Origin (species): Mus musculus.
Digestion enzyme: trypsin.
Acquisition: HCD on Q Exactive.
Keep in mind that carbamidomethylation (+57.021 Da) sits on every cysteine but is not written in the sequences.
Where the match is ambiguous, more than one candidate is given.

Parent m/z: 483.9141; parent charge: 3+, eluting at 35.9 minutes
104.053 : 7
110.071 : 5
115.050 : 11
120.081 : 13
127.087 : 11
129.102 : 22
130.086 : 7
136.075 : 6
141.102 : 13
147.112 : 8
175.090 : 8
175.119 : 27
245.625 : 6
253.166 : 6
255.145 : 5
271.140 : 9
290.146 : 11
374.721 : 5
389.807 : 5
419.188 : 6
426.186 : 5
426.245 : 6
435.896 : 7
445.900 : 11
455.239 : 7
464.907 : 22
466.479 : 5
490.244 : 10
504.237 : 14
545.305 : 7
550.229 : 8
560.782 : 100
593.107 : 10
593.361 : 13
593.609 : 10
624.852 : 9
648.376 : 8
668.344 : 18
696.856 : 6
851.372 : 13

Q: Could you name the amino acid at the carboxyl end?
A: R (arginine).

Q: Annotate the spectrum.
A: y1 (175.119) | y2 (290.146) | y3 (419.188) | y4 (550.229) | y7 (851.372) | y7^2 (426.186) | y8^2 (504.237) | y9^2 (560.782) | Imm-M (104.053) | Imm-F (120.081)

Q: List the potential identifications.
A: SK(+114.04)LRPGFMEDR (prob. 0.99)

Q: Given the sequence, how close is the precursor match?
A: Expected m/z 483.9138; deviation +0.7 ppm.

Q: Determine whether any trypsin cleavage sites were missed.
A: Zero missed sites.